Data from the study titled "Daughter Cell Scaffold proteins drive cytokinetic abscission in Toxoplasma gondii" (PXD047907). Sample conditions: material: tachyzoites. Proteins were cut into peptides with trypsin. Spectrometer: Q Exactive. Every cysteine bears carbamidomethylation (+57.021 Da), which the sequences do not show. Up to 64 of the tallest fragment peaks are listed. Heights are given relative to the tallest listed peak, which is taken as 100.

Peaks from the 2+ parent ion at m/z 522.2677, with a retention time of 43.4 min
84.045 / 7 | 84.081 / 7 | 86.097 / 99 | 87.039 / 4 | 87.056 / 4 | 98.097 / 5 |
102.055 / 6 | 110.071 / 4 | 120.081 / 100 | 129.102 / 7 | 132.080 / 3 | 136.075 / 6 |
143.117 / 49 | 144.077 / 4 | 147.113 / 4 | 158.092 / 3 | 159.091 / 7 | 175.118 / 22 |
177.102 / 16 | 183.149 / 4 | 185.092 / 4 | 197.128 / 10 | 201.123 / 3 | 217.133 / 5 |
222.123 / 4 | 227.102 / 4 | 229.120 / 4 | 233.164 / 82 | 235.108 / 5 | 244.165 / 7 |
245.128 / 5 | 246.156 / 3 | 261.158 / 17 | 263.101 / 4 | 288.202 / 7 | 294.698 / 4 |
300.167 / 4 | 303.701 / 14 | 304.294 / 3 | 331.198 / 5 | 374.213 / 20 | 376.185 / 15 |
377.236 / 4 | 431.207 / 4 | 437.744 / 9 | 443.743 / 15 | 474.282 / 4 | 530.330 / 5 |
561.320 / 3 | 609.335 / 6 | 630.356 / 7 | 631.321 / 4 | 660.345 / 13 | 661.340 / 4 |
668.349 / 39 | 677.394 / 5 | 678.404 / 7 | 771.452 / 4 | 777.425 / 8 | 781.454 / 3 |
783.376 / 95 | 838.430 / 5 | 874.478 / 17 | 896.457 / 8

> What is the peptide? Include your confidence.
FIDFFGAAR
Confidence in the match: 0.99
Close rivals: nothing close

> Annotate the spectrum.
[(120.081, "immonium F"), (86.097, "immonium L/I"), (783.376, "y7"), (233.164, "a2"), (668.349, "y6"), (175.118, "y1"), (374.213, "y4"), (261.158, "b2"), (376.185, "b3"), (896.457, "y8"), (235.108, "int DF-CO"), (229.120, "int ID"), (300.167, "y3-NH3"), (263.101, "int DF"), (158.092, "y1-NH3"), (246.156, "y2"), (201.123, "int ID-CO")]

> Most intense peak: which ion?
Peak at m/z 120.081, assigned immonium F: the immonium ion of phenylalanine.

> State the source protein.
Uncharacterized protein (TGGT1_287180, S7UN97), residues 1729 to 1737.

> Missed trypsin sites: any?
No missed cleavages.